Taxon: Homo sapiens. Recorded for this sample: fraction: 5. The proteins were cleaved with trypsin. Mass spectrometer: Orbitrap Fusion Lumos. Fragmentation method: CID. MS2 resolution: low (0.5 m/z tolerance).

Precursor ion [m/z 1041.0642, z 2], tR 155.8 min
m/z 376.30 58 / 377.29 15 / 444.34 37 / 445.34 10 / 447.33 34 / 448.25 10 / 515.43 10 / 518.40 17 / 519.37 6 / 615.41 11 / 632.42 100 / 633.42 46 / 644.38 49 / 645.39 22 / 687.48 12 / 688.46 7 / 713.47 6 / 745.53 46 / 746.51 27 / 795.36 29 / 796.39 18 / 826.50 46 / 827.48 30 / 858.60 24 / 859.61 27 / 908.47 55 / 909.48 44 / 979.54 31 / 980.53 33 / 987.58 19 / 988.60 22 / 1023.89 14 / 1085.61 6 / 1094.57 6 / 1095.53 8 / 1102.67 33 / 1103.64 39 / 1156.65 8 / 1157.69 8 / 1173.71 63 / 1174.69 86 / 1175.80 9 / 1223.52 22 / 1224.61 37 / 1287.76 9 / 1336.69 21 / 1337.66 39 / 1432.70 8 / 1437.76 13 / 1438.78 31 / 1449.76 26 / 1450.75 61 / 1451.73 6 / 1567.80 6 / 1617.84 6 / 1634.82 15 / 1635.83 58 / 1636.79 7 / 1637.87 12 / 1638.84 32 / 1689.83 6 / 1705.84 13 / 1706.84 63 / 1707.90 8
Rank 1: [TMT6plex]-TIAEC[Trioxidation]LADELINAAK[TMT6plex]
ID confidence: 90%
Elemental formula: C83[13C]8H155N19[15N]2O31S
Theoretical neutral mass: 2080.1128 Da
Error: +0.5 ppm
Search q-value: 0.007
Source protein: Small ribosomal subunit protein uS7 (RPS5, P46782)
Residues: 168-182
Assignments: 632.42 = y4, 1173.71 = y9, 376.30 = y1, 908.47 = b6, 644.38 = b4, 745.53 = y5, 633.42 = y4 M+1, 444.34 = b2, 447.33 = y2, 1102.67 = y8, 979.54 = b7, 795.36 = b5, 746.51 = y5 M+1, 1449.76 = b11, 858.60 = y6, 1223.52 = b9, 645.39 = b4 M+1, 1336.69 = b10, 987.58 = y7, 796.39 = b5 M+1, 518.40 = y3, 377.29 = y1 M+1, 1634.82 = b13, 1705.84 = b14, 1437.76 = y11, 1637.87 = y13, 615.41 = y4-NH3, 515.43 = b3, 445.34 = b2 M+1, 448.25 = y2 M+1, 1156.65 = y9-NH3, 1432.70 = b11-NH3, 1157.69 = y9-NH3 M+1, 1085.61 = y8-NH3, 519.37 = y3 M+1, 1094.57 = b8, 1617.84 = b13-NH3